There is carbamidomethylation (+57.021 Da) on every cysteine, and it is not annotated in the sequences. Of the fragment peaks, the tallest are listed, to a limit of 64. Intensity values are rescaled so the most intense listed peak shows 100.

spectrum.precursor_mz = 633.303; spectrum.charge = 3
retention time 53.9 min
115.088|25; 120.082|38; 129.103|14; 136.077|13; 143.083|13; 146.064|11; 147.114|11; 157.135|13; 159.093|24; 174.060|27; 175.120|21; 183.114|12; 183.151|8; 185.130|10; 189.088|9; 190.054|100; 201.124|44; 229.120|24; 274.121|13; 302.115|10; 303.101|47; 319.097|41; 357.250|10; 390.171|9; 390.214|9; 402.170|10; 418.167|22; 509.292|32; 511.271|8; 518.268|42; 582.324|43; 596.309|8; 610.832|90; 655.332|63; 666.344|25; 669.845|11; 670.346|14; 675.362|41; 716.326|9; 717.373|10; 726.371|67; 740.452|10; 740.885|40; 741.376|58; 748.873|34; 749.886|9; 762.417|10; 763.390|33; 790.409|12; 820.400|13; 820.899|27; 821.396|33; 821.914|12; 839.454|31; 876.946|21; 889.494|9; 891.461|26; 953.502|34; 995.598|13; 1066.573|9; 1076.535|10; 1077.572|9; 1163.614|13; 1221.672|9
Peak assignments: b1 at 190.054, y11^2+ at 610.832, y6 at 726.371, y5 at 655.332, internal EV-CO at 201.124, y10^2+ at 582.324, y4 at 518.268, b2 at 319.097, y12^2+ at 675.362, y13^2+ at 740.885, y8 at 953.502, y7 at 839.454, y12-H2O^2+ at 666.344, internal EV at 229.120, b3 at 418.167, y1 at 175.120, internal LA-CO at 157.135, y14^2+ at 790.409, internal LA at 185.130, a3 at 390.171, y9 at 1066.573, y3 at 390.214
Suggested sequence: (+42.01)-M(+15.99)EVMEGPLNLAHQQSR
How sure: 85%
Modified residues: acetylation on the N-terminus and oxidation on M1
Calculated monoisotopic mass: 1896.8822 Da
Matched intensity: 52%
Order taken from the database: Q14-S15

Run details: Sample source (organism): Homo sapiens. Proteolysis was carried out with trypsin. Fragmentation was carried out by HCD.